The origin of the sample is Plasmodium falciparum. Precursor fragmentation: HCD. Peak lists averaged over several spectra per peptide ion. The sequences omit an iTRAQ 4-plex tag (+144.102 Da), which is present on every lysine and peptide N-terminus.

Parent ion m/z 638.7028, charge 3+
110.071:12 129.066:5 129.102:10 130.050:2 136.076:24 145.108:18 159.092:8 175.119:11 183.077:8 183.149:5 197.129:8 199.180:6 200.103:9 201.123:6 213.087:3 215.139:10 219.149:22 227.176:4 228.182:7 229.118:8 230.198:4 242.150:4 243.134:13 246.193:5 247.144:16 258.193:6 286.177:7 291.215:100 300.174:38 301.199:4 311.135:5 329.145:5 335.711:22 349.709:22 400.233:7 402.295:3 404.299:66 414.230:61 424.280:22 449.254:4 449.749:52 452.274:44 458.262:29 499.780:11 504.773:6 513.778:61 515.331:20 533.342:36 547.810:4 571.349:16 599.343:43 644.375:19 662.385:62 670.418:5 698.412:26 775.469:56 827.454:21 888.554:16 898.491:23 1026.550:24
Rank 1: IGHFVEAQILEELK
Estimated probability: 0.99
Mods: only the fixed ones
Calculated mass: 1913.0866 Da
Intensity explained: 84%
Bond coverage: 12 of 13
Source protein: Pyridoxal 5'-phosphate synthase subunit Pdx1 (pdx1, C6KT50)
Protein's organism: Plasmodium falciparum
Order taken from the database: G2-H3
Peak labels: imm(H) (110.071), cleaved tag (145.108), IL-CO internal (199.180), AQ internal (200.103), VE-CO internal (201.123), LE-CO internal (215.139), FV-CO internal (219.149), IL internal (227.176), VE internal (229.118), a_1 (230.198), QI internal (242.150), LE internal (243.134), FV internal (247.144), b_1 (258.193), y_1 (291.215), b_4^2 (300.174), EAQ-H2O internal (311.135), EAQ internal (329.145), b_5^2 (349.709), y_2 (404.299), b_6^2 (414.230), a_3 (424.280), b_7^2 (449.749), b_3 (452.274), b_8-H2O^2 (504.773), b_8^2 (513.778), y_3-H2O (515.331), y_3 (533.342), a_4 (571.349), b_4 (599.343), y_4-H2O (644.375), y_4 (662.385), a_5 (670.418), b_5 (698.412), y_5 (775.469), b_6 (827.454), y_6 (888.554), b_7 (898.491), b_8 (1026.550)